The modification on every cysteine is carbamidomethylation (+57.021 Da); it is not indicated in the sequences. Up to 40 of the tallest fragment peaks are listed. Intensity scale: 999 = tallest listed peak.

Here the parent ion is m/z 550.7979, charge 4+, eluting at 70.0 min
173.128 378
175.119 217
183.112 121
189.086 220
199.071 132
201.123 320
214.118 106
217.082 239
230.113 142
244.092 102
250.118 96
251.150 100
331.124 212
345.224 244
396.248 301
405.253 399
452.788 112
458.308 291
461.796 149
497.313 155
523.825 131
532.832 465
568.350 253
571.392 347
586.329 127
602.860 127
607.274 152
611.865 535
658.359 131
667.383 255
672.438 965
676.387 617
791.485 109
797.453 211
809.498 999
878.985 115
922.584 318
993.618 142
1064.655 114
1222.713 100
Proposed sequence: LSENYK(+114.04)ESAAALHTLLGLR
Confidence: very high
Modifications: a diglycine remnant of ubiquitin on K6 | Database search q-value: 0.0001 | Protein match: Transforming growth factor beta activator LRRC33 (Nrros, Q8BMT4) | Neutral mass: 2199.162 Da
Peak identities: 173.128 [a2] | 175.119 [y1] | 183.112 [b2-H2O] | 189.086 [int SE-CO] | 199.071 [int SE-H2O] | 201.123 [b2] | 214.118 [int AAA] | 217.082 [int SE] | 230.113 [int SAA] | 244.092 [int EN] | 251.150 [int LH] | 331.124 [int SEN] | 345.224 [y3] | 396.248 [y7-H2O²⁺] | 405.253 [y7²⁺] | 452.788 [y8-H2O²⁺] | 458.308 [y4] | 461.796 [y8²⁺] | 497.313 [y9²⁺] | 523.825 [y10-H2O²⁺] | 532.832 [y10²⁺] | 568.350 [y11²⁺] | 571.392 [y5] | 586.329 [y15³⁺] | 602.860 [y12-H2O²⁺] | 607.274 [b5] | 611.865 [y12²⁺] | 667.383 [y13-H2O²⁺] | 672.438 [y6] | 676.387 [y13²⁺] | 791.485 [y7-H2O] | 797.453 [y14²⁺] | 809.498 [y7] | 878.985 [y15²⁺] | 922.584 [y8] | 993.618 [y9] | 1064.655 [y10]

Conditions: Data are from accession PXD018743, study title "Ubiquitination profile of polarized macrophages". Organism of origin: Mus musculus. Sample details: material: macrophages; treatment: lipopolysaccharide; extract: K-ε-GG ubiquitin remnant peptide enrichment. Protease for the digest: trypsin. Spectra were recorded on Q Exactive using HCD fragmentation.